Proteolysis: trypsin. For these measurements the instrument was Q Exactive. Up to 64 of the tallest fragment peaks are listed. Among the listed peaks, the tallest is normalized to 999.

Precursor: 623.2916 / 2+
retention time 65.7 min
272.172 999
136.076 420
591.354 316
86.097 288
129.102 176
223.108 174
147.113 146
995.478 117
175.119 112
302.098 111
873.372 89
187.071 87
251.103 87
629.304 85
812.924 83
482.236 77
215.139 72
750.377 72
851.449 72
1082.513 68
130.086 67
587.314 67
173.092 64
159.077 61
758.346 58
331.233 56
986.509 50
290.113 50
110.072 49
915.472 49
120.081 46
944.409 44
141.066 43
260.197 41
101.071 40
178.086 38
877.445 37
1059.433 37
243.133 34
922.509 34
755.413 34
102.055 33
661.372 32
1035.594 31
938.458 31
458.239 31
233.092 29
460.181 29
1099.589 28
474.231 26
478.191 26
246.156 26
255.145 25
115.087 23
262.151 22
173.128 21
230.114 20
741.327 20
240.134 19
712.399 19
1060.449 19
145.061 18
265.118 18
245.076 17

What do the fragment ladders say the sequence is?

The neutral mass calculated from the precursor m/z 623.2916 and charge 2+ is 1244.569 Da.

y series, C-terminal residue first, counted from water plus a proton (19.018):
y1 175.119: +156.101 = R
y2 272.172: +97.053 = P
y4 474.231: +202.059 = tentatively A + M, or C + V, or D + S, order unknown
y5 587.314: +113.083 = L/I
y6 750.377: +163.063 = Y
y8 938.458: +188.081 = tentatively G + M, or S + T, order unknown
y9 995.478: +57.020 = G
y10 1082.513: +87.035 = S
Final y -> MH+: 163.06 = Y

These steps get as far as YSG[188.081]YL[202.059]PR, leaving the gaps open. Leu and Ile weigh the same, so both are written L.

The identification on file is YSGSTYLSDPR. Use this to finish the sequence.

ST weighs 188.080, for the gap of 188.081.
SD weighs 202.059, for the gap of 202.059.
Calculated mass 1244.567 Da; observed 1244.569 Da.

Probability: 99%
Peak labels: 86.097 [imm L/I] | 136.076 [imm Y] | 145.061 [SG internal] | 175.119 [y(1)+] | 223.108 [a(2)+] | 233.092 [b(2)-H2O+] | 251.103 [b(2)+] | 255.145 [y(2)-NH3+] | 265.118 [TY internal] | 272.172 [y(2)+] | 290.113 [b(3)-H2O+] | 474.231 [y(4)+] | 478.191 [b(5)-H2O+] | 587.314 [y(5)+] | 750.377 [y(6)+] | 938.458 [y(8)+] | 995.478 [y(9)+] | 1082.513 [y(10)+]
Looks chimeric with: ADDADEFGYSR [z=2] - 187.071 [b(2)+] | 262.151 [y(2)+] | 302.098 [b(3)+] | 482.236 [y(4)+] | 629.304 [y(5)+] | 758.346 [y(6)+] | 873.372 [y(7)+] | 944.409 [y(8)+] | 1059.433 [y(9)+]